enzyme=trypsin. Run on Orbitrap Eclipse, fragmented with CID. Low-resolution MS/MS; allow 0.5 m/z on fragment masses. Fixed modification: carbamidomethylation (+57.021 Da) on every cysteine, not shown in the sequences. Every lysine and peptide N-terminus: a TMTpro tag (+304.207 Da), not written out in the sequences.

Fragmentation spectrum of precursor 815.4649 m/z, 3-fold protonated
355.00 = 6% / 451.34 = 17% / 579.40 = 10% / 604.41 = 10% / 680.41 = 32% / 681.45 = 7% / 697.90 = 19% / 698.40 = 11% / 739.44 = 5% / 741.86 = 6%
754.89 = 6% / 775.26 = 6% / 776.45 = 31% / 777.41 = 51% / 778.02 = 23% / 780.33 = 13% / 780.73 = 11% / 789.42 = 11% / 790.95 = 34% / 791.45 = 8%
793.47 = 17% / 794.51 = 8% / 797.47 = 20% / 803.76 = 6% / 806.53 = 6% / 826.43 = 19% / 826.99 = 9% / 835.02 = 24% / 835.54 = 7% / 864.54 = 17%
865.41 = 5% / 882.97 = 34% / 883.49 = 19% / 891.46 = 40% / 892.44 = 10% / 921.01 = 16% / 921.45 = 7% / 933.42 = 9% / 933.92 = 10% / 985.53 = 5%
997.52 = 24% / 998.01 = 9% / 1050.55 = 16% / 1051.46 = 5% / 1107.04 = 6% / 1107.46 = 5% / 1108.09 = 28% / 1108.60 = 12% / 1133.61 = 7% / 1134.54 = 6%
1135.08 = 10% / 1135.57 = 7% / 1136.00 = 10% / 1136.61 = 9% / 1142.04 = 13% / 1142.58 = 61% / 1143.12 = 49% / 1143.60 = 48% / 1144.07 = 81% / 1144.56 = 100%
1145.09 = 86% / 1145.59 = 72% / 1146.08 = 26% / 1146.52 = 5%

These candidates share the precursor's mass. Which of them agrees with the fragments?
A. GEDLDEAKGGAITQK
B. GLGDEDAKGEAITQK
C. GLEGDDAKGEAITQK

The peptide is GLEGDDAKGEAITQK (C). b and y ions matched to peaks: 12 for A, 18 for B and 20 for C.

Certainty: very strong
Marked peaks: 451.34 y(1); 579.40 y(2); 604.41 b(3); 680.41 y(3); 681.45 y(3) 13C; 697.90 b(8)(2+); 741.86 y(8)(2+); 776.45 b(5); 777.41 y(9)(2+); 790.95 b(10)(2+); 793.47 y(4); 794.51 y(4) 13C; 826.43 b(11)(2+); 835.02 y(10)(2+); 864.54 y(5); 865.41 y(5) 13C; 882.97 b(12)(2+); 891.46 b(6); 921.01 y(12)(2+); 933.92 b(13)(2+); 985.53 y(13)(2+); 997.52 b(14)(2+); 1050.55 y(7); 1051.46 y(7) 13C